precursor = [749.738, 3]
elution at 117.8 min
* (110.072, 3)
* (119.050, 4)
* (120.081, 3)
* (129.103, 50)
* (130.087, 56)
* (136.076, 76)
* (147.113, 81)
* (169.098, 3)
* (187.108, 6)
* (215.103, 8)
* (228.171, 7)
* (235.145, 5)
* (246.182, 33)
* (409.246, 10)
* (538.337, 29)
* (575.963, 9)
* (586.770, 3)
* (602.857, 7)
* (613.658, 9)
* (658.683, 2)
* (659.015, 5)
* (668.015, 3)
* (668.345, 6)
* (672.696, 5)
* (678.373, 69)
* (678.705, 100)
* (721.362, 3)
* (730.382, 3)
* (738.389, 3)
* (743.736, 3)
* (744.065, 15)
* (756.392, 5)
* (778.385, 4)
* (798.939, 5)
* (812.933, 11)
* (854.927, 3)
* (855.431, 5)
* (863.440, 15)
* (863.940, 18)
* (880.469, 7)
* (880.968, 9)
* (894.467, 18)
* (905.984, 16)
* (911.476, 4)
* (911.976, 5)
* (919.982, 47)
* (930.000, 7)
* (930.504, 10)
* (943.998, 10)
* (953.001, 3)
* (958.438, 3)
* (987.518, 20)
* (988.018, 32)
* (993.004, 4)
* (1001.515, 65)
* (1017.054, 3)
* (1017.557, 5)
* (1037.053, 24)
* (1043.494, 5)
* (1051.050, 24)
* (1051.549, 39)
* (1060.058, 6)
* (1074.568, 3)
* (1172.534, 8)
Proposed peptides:
1. VDSGYRVHEELRNLGLYVK (secure)
Theoretical neutral mass: 2246.1808 Da
Order not fixed by the main ion series: S3-E9, L11-R12, L14-G15
Marked peaks: 147.113 [y1] | 246.182 [y2] | 409.246 [y3] | 538.337 [y9++] | 602.857 [y10++] | 1017.054 [y17++] | 678.373 [y17+++] | 1074.568 [y18++] | 215.103 [b2] | 1043.494 [b9] | 1172.534 [b10] | 586.770 [b10++] | 721.362 [b12++] | 778.385 [b13++] | 863.440 [b15++] | 919.982 [b16++] | 1001.515 [b17++] | 1051.050 [b18++] | 129.103 [y1-H2O] | 130.087 [y1-NH3] | 228.171 [y2-H2O] | 854.927 [b15-NH3++] | 911.476 [b16-NH3++] | 993.004 [b17-NH3++] | 187.108 [a2] | 743.736 [parent-H2O+++] | 744.065 [parent-NH3+++] | 110.072 [imm H] | 136.076 [imm Y] | 678.705 [y17+++ isotope] | 855.431 [b15-NH3++ isotope] | 863.940 [b15++ isotope] | 911.976 [b16-NH3++ isotope] | 1017.557 [y17++ isotope] | 1051.549 [b18++ isotope]

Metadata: Material from Homo sapiens was analysed. Proteolysis: trypsin. Fragmentation: HCD.